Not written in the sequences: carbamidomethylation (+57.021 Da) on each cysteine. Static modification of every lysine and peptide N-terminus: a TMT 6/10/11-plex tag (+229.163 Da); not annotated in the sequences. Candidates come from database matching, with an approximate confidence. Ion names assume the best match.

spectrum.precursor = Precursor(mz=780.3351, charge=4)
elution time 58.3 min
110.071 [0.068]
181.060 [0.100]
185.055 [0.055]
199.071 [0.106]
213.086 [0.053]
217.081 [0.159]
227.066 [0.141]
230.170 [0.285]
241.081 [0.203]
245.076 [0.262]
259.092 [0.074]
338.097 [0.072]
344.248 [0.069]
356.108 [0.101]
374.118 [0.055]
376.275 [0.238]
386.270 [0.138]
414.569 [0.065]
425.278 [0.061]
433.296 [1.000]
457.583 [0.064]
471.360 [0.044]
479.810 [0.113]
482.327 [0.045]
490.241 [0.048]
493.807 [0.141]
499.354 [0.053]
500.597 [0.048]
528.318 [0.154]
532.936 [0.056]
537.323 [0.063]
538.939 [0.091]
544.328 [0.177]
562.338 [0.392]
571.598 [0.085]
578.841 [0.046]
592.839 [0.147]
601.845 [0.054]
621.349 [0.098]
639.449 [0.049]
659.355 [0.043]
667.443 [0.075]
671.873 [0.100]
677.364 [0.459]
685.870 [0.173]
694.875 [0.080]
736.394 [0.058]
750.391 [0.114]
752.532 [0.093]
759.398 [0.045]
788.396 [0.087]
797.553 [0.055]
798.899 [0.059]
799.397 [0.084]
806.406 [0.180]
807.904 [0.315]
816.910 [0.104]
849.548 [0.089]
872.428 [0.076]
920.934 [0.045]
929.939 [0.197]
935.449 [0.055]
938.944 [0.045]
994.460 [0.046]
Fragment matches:
376.275,y1 +K
433.296,y2 +G
562.338,y3 +E
677.364,y4 +D
806.406,y5 +E
935.449,y6 +E
386.270,b1 +R
499.354,b2 +L
667.443,b4 +PA
544.328,y3-18
659.355,y4-18
788.396,y5-18
482.327,b2-17
849.548,b6-98
425.278,b6-98^2
493.807,b7-98^2
471.360,a2
639.449,a4
217.081,int. ED-28
227.066,int. ED-18
241.081,int. EE-18
245.076,int. ED
259.092,int. EE
356.108,int. EED-18
374.118,int. EED
110.071,imm(H)
230.170,tag ion
ID: RLPALS(+79.97)HS(+79.97)EGEEDEDEEEDEGK
Conf.: 99%
Modifications: phosphorylation on S6 and phosphorylation on S8
Chemical formula: C116[13C]8H196N30[15N]2O57P2
Mass error: +0.2 ppm
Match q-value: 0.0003
From protein: Peregrin (BRPF1, P55201)
Protein positions: 455-476
Protein's organism: Homo sapiens
Observed mass: 3117.311 Da

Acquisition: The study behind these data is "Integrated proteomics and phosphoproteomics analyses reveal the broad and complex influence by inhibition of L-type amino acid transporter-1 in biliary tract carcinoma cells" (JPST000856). The sample is from Homo sapiens. Conditions of this sample: strain: KKU-213; material: biliary tract cancer cells; extract: IMAC phosphopeptide enrichment. Digestion: trypsin. The mass spectrometer was Q Exactive.